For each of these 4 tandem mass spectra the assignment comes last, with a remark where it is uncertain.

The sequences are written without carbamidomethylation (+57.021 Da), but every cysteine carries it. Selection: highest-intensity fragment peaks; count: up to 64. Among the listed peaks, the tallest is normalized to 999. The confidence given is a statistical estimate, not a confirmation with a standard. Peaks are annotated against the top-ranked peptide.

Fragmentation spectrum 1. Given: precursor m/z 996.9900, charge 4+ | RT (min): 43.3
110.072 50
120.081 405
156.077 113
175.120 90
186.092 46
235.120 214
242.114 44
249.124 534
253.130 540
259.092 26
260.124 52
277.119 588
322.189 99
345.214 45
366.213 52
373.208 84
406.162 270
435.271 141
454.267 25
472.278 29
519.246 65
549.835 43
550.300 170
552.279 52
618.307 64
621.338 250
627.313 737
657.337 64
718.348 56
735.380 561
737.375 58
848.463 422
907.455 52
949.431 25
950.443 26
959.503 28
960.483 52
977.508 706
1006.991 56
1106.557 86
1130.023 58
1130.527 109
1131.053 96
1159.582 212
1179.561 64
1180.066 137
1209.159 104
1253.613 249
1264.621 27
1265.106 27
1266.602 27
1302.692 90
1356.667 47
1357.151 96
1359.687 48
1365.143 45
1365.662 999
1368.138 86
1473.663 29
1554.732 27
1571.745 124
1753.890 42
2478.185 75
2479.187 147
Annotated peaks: 175.120 -> y1+ +R, 322.189 -> y2+ +F, 435.271 -> y3+ +L, 550.300 -> y4+ +D, 621.338 -> y5+ +A, 735.380 -> y6+ +N, 848.463 -> y7+ +L, 977.508 -> y8+ +E, 1106.557 -> y9+ +E, 1253.613 -> y10+ +F, 627.313 -> y10++, 960.483 -> b25+++, 718.348 -> y6-NH3+, 959.503 -> y8-H2O+, 618.307 -> y10-H2O++, 249.124 -> internal FE-CO, 259.092 -> internal EE, 277.119 -> internal FE, 406.162 -> internal FEE, 519.246 -> internal FEEL, 120.081 -> Imm-F
Peptide call: TQ[Deamidated]ASIEIDSLYEGIDFYTSITRARFEELNADLFR
Certainty: 50%
Alternative assignments: TQASIEIDSLYEGIDFYTSITRARFEELNADLFR isolated at M+1, probability 35%

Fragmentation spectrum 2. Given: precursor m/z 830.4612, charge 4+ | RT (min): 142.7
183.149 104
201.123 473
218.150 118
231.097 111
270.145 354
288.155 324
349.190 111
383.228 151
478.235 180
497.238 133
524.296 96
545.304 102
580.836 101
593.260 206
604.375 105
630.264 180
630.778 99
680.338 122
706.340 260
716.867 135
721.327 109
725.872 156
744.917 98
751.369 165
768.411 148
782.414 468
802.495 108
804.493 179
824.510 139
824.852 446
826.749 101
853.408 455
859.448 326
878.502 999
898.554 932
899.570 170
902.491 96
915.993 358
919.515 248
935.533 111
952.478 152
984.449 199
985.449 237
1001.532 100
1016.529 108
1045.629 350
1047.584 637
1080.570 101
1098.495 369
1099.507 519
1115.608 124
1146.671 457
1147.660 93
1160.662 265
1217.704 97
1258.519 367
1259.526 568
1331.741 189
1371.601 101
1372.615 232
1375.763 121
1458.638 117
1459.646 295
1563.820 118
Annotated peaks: 604.375 -> y5+, 804.493 -> y7+ +SL, 919.515 -> y8+ +D, 1047.584 -> y10+ +GA, 524.296 -> y10++, 1160.662 -> y11+ +L, 580.836 -> y11++, 1375.763 -> y13+ +SQ, 744.917 -> y14++ +L, 878.502 -> y17++ +PGI, 1115.608 -> y21++, 680.338 -> b7+, 751.369 -> b8+ +A, 545.304 -> b11++ +KPI, 725.872 -> b14++ +TEM, 1563.820 -> b15+ +L, 782.414 -> b15++, 859.448 -> b17++ +PG, 915.993 -> b18++ +I, 902.491 -> y8-NH3+, 716.867 -> b14-H2O++
Peptide call: AITGHAEAKPITEMLPGILSQLGADSLTSLRK
Certainty: 90%
Further peaks fit a co-eluting peptide: SLSLCNMFLDEMAK [z=2] - 201.123 -> b2+, 218.150 -> y2+, 288.155 -> b3+, 349.190 -> y3+, 478.235 -> y4+, 593.260 -> y5+, 706.340 -> y6+, 853.408 -> y7+, 984.449 -> y8+, 1098.495 -> y9+, 1258.519 -> y10+, 1458.638 -> y12+

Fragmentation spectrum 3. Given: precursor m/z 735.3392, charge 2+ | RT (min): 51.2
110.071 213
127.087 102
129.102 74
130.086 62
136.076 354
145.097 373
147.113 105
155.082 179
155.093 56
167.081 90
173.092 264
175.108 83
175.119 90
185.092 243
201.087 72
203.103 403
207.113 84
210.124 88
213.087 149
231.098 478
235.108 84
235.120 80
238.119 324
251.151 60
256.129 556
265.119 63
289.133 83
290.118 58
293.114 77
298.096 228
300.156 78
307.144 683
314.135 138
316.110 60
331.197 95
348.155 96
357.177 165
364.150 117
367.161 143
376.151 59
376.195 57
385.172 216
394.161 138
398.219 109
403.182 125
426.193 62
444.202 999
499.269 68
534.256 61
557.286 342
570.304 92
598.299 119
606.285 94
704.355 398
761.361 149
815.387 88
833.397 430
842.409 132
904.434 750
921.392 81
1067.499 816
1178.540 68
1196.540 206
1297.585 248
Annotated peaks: 147.113 -> y1+ +K, 307.144 -> y2+ +C, 444.202 -> y3+ +H, 557.286 -> y4+ +L, 704.355 -> y5+ +F, 833.397 -> y6+ +E, 904.434 -> y7+ +A, 1067.499 -> y8+ +Y, 534.256 -> y8++, 1196.540 -> y9+ +E, 1297.585 -> y10+ +T, 173.092 -> b2+ +AT, 403.182 -> b4+ +TE, 129.102 -> y1-H2O+, 130.086 -> y1-NH3+, 289.133 -> y2-H2O+, 290.118 -> y2-NH3+, 426.193 -> y3-H2O+, 815.387 -> y6-H2O+, 1178.540 -> y9-H2O+, 155.082 -> b2-H2O+, 256.129 -> b3-H2O+, 385.172 -> b4-H2O+, 145.097 -> a2+, 175.108 -> internal TT-CO, 185.092 -> internal TT-H2O, 201.087 -> internal AE, 203.103 -> internal TT, 207.113 -> internal YA-CO, 213.087 -> internal TE-H2O, 231.098 -> internal TE, 235.108 -> internal YA, 251.151 -> internal LH, 265.119 -> internal EY-CO, 293.114 -> internal EY, 298.096 -> internal HC, 348.155 -> internal AEF, 364.150 -> internal EYA, 376.151 -> internal TEY-H2O, 394.161 -> internal TEY, 398.219 -> internal FLH, 110.071 -> Imm-H, 136.076 -> Imm-Y
Peptide call: ATTEYAEFLHCK
Certainty: 99%

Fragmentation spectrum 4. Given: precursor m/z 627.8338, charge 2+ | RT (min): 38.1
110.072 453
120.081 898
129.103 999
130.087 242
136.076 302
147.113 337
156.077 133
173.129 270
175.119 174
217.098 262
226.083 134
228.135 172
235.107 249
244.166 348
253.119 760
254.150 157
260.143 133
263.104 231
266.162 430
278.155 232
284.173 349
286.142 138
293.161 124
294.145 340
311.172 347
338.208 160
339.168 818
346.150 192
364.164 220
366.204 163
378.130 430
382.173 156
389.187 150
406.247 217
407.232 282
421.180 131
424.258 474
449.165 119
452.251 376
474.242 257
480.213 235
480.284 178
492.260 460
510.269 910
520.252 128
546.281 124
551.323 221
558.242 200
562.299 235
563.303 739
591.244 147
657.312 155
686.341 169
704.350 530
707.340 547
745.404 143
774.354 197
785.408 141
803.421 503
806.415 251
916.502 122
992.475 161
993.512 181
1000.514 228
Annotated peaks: 147.113 -> y1+ +K, 284.173 -> y2+ +H, 510.269 -> y4+ +PE, 704.350 -> y6+ +GH, 803.421 -> y7+ +V, 916.502 -> y8+ +L, 226.083 -> b2+ +[Gln->pyro-Glu]-QN, 339.168 -> b3+ +L, 452.251 -> b4+ +L, 551.323 -> b5+ +V, 745.404 -> b7+ +GH, 129.103 -> y1-H2O+, 130.087 -> y1-NH3+, 266.162 -> y2-H2O+, 492.260 -> y4-H2O+, 686.341 -> y6-H2O+, 785.408 -> y7-H2O+, 311.172 -> a3+, 424.258 -> a4+, 346.150 -> internal HPE-H2O, 364.164 -> internal HPE, 110.072 -> Imm-H
Peptide call: [Gln->pyro-Glu]-QNLLVGHPEHK
Certainty: 99%

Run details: Sampled organism(s): Homo sapiens. Precursors were fragmented using HCD.